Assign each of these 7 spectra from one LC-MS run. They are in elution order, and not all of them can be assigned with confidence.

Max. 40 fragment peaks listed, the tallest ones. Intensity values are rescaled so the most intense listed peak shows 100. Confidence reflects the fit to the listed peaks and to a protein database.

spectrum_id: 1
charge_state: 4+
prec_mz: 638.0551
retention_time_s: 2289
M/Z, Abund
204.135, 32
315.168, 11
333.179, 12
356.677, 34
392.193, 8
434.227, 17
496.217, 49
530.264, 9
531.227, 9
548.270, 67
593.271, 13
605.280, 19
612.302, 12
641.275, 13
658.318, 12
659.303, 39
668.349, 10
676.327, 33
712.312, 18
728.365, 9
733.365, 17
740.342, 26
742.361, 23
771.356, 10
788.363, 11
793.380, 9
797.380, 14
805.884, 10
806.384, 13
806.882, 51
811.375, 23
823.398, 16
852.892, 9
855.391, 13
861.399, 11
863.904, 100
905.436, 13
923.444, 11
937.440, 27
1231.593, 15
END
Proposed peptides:
#1 (cam)-VSHDPFAQQRPYENFQNTEGK - tentative, 45%
#2 VSH(cam)DPFAQQRPYENFQNTEGK - doubtful, 25%
Same sequence; the site is what is uncertain.
Peak labels, assuming the first: 204.135 is y2+ | 315.168 is y3-H2O+ | 333.179 is y3+ | 434.227 is y4+ | 496.217 is b4+ | 530.264 is y5-H2O+ | 548.270 is y5+ | 593.271 is b5+ | 612.302 is b10++ | 658.318 is y6-H2O+ | 659.303 is y6-NH3+ | 676.327 is y6+ | 740.342 is b6+ | 742.361 is b12++ | 805.884 is y13++ | 806.384 is y13++ isotope | 806.882 is b13++ | 811.375 is b7+ | 823.398 is y7+ | 855.391 is b14-NH3++ | 861.399 is y14-NH3++ | 863.904 is b14++ | 905.436 is y15++ | 937.440 is y8+

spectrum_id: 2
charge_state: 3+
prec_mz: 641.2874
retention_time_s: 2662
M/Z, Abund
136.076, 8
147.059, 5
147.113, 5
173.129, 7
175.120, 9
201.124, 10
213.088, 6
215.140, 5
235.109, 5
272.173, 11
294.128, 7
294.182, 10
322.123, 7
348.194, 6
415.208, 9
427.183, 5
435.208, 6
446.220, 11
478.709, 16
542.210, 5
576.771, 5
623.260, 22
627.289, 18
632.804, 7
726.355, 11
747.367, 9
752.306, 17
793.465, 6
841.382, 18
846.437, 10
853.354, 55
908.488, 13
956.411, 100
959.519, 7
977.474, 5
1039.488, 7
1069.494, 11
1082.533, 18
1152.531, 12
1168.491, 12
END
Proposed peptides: unidentified

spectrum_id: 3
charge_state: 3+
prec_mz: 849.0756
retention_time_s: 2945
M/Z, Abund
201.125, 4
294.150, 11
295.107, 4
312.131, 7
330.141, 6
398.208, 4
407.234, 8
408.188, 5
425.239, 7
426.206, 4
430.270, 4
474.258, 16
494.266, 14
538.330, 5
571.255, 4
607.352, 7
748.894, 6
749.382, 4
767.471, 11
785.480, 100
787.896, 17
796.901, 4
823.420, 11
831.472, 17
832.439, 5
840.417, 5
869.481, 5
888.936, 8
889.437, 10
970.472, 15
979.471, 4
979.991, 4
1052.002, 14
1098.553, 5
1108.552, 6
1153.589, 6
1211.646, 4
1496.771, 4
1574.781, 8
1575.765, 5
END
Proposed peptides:
#1 NGGTLYYMAPEHLNDVN(-nh3)AKPTEK - doubtful, 35%
Peak labels: 312.131 is b4-H2O+ | 330.141 is b4+ | 426.206 is b5-NH3+ | 474.258 is y4+ | 787.896 is y14++ | 823.420 is y15++ | 869.481 is y8+ | 888.936 is y16++ | 889.437 is y16++ isotope | 970.472 is y17++ | 1052.002 is y18++ | 1098.553 is y10+ | 1108.552 is y19++ | 1211.646 is y11+ | 1574.781 is y14+

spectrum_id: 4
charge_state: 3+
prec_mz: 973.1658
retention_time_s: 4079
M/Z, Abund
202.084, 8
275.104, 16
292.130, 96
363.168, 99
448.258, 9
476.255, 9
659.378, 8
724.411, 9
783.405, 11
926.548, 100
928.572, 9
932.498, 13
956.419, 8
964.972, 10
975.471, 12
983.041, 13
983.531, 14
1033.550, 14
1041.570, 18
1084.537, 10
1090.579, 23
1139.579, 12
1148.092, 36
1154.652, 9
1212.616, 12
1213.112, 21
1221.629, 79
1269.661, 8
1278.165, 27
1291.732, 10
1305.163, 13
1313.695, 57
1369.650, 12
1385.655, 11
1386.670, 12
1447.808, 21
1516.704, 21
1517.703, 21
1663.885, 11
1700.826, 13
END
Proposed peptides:
#1 YQAIFDNTTSLTDK(fo)HLDPIRENLGK - fairly confident, 90%
Modified residues: formylation on K14
Calculated mass: 2916.4618 Da
Precursor mass error: +4.7 ppm
Explained intensity: 80%
Cleavages seen: 14 of 24
Peak labels: 275.104 is b2-NH3+ | 292.130 is b2+ | 363.168 is b3+ | 448.258 is a4+ | 476.255 is b4+ | 724.411 is y12++ | 926.548 is y8+ | 932.498 is y16++ | 983.041 is y17++ | 1033.550 is y18++ | 1041.570 is y9+ | 1090.579 is y19++ | 1139.579 is y20-NH3++ | 1148.092 is y20++ | 1154.652 is y10+ | 1212.616 is y21-H2O++ | 1213.112 is y21-NH3++ | 1221.629 is y21++ | 1269.661 is y22-NH3++ | 1278.165 is y22++ | 1291.732 is y11+ | 1305.163 is y23-NH3++ | 1313.695 is y23++ | 1447.808 is y12+ | 1663.885 is y14+

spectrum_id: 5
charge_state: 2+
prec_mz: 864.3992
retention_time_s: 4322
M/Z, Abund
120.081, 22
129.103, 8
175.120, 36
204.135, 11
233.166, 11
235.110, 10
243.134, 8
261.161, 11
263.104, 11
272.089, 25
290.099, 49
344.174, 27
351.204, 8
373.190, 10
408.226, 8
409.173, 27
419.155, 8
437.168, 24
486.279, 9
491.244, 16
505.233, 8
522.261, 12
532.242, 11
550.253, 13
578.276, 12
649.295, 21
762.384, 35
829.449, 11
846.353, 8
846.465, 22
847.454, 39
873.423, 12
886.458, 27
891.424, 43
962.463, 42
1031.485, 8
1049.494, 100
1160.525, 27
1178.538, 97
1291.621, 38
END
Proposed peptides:
#1 SSDFLESAELD(-h2o)SGGFGK - doubtful, 20%
#2 SSDFLESAELDS(-h2o)GGFGK - doubtful, 15%
Same sequence; the site is what is uncertain.
Peak labels, assuming the first: 120.081 is imm. F | 129.103 is y1-H2O+ | 204.135 is y2+ | 233.166 is internal FL-CO | 235.110 is internal DF-CO | 243.134 is internal LE | 261.161 is internal FL | 263.104 is internal DF | 272.089 is b3-H2O+ | 290.099 is b3+ | 351.204 is y3+ | 408.226 is y4+ | 409.173 is a4+ | 419.155 is b4-H2O+ | 437.168 is b4+ | 505.233 is internal DFLE | 522.261 is a5+ | 532.242 is b5-H2O+ | 550.253 is b5+ | 649.295 is y7+ | 762.384 is y8+ | 891.424 is y9+ | 962.463 is y10+ | 1031.485 is y11-H2O+ | 1049.494 is y11+ | 1160.525 is y12-H2O+ | 1178.538 is y12+ | 1291.621 is y13+

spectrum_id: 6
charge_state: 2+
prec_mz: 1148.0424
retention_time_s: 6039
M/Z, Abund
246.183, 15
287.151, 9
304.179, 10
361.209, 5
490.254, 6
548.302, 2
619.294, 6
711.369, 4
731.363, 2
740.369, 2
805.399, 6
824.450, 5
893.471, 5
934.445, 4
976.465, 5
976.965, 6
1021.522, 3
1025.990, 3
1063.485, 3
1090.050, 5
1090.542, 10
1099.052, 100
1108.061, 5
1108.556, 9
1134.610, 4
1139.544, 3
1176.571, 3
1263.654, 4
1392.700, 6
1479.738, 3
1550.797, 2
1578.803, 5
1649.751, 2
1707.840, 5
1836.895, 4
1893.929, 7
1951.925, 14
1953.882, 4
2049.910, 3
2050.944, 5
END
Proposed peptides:
#1 FRPFYLS(ph)QLEESVEEDVK - confident, 98%
Modified residues: phosphorylation on S7
Calculated mass: 2294.0508 Da
Precursor mass error: +8.5 ppm
Explained intensity: 84%
Cleavages seen: 12 of 17
Peak labels: 246.183 is y2+ | 287.151 is b2-NH3+ | 304.179 is b2+ | 361.209 is y3+ | 490.254 is y4+ | 548.302 is b4+ | 619.294 is y5+ | 711.369 is b5+ | 740.369 is b12-H3PO4++ | 805.399 is y7+ | 824.450 is b6+ | 893.471 is b7-H3PO4+ | 934.445 is y8+ | 976.465 is b16-H3PO4++ | 976.965 is b16-H3PO4++ isotope | 1021.522 is b8-H3PO4+ | 1025.990 is b17-H3PO4++ | 1063.485 is y9+ | 1099.052 is precursor-H3PO4++ | 1134.610 is b9-H3PO4+ | 1176.571 is y10+ | 1263.654 is b10-H3PO4+ | 1392.700 is b11-H3PO4+ | 1479.738 is b12-H3PO4+ | 1578.803 is b13-H3PO4+ | 1707.840 is b14-H3PO4+ | 1836.895 is b15-H3PO4+ | 1893.929 is y16-H3PO4+ | 1951.925 is b16-H3PO4+ | 2049.910 is b16+

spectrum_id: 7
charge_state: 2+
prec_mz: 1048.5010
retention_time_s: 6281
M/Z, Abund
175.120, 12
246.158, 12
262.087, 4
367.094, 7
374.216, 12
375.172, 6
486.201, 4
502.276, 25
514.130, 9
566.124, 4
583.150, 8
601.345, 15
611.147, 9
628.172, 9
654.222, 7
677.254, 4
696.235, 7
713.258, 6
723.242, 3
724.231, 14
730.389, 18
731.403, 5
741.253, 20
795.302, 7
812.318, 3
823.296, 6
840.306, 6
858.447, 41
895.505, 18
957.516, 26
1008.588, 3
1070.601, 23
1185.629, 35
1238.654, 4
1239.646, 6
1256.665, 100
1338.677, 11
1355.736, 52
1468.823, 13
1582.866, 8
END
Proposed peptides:
#1 SC(triox)QM(ox)NLVADLVQEVQQAR - fairly confident, 85%
Modified residues: trioxidation on C2 and oxidation on M4
Calculated mass: 2094.9674 Da
Precursor mass error: +9.6 ppm
Explained intensity: 86%
Cleavages seen: 15 of 17
Peak labels: 175.120 is y1+ | 246.158 is y2+ | 262.087 is internal M(ox)N | 367.094 is b3+ | 374.216 is y3+ | 375.172 is internal M(ox)NL | 502.276 is y4+ | 514.130 is b4+ | 601.345 is y5+ | 611.147 is b5-NH3+ | 628.172 is b5+ | 677.254 is b6-CH4SO+ | 713.258 is a6+ | 723.242 is b6-H2O+ | 724.231 is b6-NH3+ | 730.389 is y6+ | 741.253 is b6+ | 823.296 is b7-NH3+ | 858.447 is y7+ | 957.516 is y8+ | 1070.601 is y9+ | 1185.629 is y10+ | 1238.654 is y11-H2O+ | 1239.646 is y11-NH3+ | 1256.665 is y11+ | 1355.736 is y12+ | 1468.823 is y13+ | 1582.866 is y14+

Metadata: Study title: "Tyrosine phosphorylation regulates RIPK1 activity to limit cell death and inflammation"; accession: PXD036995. Species sampled: Homo sapiens. Experimental condition: strain: HEK293T; material: cells; genotype: overexpression of Flag-tagged human RIPK1; treatment: anti-Flag pull-down of Flag-RIPK1; extract: anti-Flag immunoprecipitate, in-gel tryptic digest. Proteins were proteolysed with trypsin. Instrument and fragmentation method: Orbitrap Fusion, HCD.